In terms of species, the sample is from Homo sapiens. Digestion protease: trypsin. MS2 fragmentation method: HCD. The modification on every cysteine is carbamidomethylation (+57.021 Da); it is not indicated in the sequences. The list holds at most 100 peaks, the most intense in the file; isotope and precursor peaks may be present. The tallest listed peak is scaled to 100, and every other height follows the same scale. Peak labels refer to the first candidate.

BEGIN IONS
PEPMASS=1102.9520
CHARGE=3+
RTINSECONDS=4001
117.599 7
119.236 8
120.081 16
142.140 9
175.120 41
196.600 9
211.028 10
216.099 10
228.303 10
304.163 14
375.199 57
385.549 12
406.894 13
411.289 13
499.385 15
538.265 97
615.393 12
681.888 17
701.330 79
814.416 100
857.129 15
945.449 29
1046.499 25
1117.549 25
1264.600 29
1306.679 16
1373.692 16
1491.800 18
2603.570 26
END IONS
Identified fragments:
y1 +R: 175.120
y2 +E: 304.163
y3 +A: 375.199
y4 +Y: 538.265
y5 +Y: 701.330
y6 +I: 814.416
y7 +M: 945.449
y8 +T: 1046.499
y9 +A: 1117.549
y10 +F: 1264.600
int. TN: 216.099
immonium F: 120.081
Candidates, best first:
1) ASTNEFLLLIIFLALGVLIFATMIYYAER isolated at M+1 | 90%
Mods: none; Formula: C160H249N33O40S; Monoisotopic mass: 3304.8185 Da; Bond coverage: 10 of 28; Precursor neutral mass: 3305.834 Da (M+1 peak)